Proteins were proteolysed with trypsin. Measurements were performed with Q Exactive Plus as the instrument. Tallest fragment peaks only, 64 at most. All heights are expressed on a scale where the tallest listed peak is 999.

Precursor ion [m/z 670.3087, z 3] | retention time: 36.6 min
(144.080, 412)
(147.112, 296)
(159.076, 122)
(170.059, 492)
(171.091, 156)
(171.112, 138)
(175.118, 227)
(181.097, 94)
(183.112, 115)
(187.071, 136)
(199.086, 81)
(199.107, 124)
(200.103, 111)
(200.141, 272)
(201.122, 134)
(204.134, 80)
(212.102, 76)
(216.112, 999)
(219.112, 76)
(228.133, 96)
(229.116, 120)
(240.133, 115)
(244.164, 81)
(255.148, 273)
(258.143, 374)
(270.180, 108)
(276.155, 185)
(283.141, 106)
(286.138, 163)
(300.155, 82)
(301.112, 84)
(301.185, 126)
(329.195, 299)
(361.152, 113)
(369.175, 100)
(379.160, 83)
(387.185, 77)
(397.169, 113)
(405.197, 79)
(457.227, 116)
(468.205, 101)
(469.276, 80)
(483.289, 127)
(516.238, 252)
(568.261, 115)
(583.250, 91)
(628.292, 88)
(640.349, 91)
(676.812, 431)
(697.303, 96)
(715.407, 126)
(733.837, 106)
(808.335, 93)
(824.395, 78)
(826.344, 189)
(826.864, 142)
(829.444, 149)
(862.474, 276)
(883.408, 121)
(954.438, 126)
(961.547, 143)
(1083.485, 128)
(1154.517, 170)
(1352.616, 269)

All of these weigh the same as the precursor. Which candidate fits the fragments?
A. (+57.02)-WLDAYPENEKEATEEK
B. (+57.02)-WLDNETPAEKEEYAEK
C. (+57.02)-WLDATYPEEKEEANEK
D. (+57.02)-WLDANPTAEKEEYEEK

Answer D: (+57.02)-WLDANPTAEKEEYEEK.

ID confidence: probable
Labelled peaks: {"147.11": "y1+", "159.08": "internal-DA-CO", "171.11": "internal-PT-CO", "181.10": "internal-PT-H2O", "187.07": "internal-DA", "199.11": "internal-PT", "201.12": "internal-LD-CO", "212.10": "internal-NP", "216.11": "a1+", "229.12": "internal-LD", "258.14": "y2-H2O+", "276.16": "y2+", "283.14": "internal-ANP", "300.16": "internal-LDA", "301.11": "internal-DAN", "329.20": "a2+", "387.19": "y3-H2O+", "405.20": "y3+", "568.26": "y4+", "628.29": "y10++", "676.81": "y11++", "697.30": "y5+", "733.84": "y12++", "808.34": "y6-H2O+", "826.34": "y6+", "826.86": "y14++", "883.41": "y15++", "954.44": "y7+", "1083.49": "y8+", "1154.52": "y9+", "1352.62": "y11+"}